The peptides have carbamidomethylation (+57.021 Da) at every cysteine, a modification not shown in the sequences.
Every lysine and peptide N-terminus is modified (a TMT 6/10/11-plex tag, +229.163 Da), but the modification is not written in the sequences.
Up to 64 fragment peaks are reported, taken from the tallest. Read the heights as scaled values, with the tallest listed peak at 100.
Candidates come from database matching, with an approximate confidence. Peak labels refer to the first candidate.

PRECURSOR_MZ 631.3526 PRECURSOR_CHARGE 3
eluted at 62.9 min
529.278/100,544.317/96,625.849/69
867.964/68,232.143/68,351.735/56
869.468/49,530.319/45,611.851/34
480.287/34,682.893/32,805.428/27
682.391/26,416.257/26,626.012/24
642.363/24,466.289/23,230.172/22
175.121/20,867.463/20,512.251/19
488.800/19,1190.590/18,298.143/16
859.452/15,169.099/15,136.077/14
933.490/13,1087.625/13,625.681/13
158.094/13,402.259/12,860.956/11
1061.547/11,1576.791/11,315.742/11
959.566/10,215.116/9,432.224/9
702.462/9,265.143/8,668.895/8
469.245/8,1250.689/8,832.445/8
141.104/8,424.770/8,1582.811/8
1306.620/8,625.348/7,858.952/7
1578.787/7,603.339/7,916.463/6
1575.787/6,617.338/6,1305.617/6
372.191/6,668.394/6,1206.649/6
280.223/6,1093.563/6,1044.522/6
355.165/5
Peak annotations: 175.121: y1+ +R, 232.143: y2+ +G, 432.224: y4+ +AE, 529.278: y5+ +P, 265.143: y5++, 642.363: y6+ +I, 805.428: y7+ +Y, 933.490: y8+ +Q, 1061.547: y9+ +Q, 1190.590: y10+ +E, 1305.617: y11+ +D, 702.462: b2+ +KD, 351.735: b2++, 416.257: b3++ +E, 959.566: b4+ +Q, 480.287: b4++, 1087.625: b5+ +Q, 544.317: b5++, 1250.689: b6+ +Y, 625.849: b6++, 682.391: b7++ +I, 158.094: y1-NH3+, 215.116: y2-NH3+, 512.251: y5-NH3+, 916.463: y8-NH3+, 1044.522: y9-NH3+, 617.338: b6-NH3++, 625.348: parent-H2O+++, 625.681: parent-NH3+++, 141.104: PA-CO internal, 169.099: PA internal, 298.143: PAE internal, 355.165: PAEG internal, 136.077: Imm-Y, 230.172: cleaved tag, 626.012: parent-NH3+++ 13C, 682.893: b7++ 13C, 1306.620: y11+ 13C
ID: KDEQQYIPAEGR
How sure: near certain, 99%
Modifications: only the fixed ones; Precursor mass error: +8.2 ppm; Matched intensity: 68%; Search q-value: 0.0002; Precursor neutral mass: 1891.036 Da; Residues whose order the peaks leave open: A9-E10

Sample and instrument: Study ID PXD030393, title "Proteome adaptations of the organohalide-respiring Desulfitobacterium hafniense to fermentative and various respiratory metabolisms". Species of origin: Desulfitobacterium hafniense DCB-2. Recorded for this sample: strain: DCB-2; material: cells; extract: OFF-Gel peptide fraction; fraction: 02. Digestion protease: trypsin. Instrument = Orbitrap Fusion Lumos; fragmentation = HCD.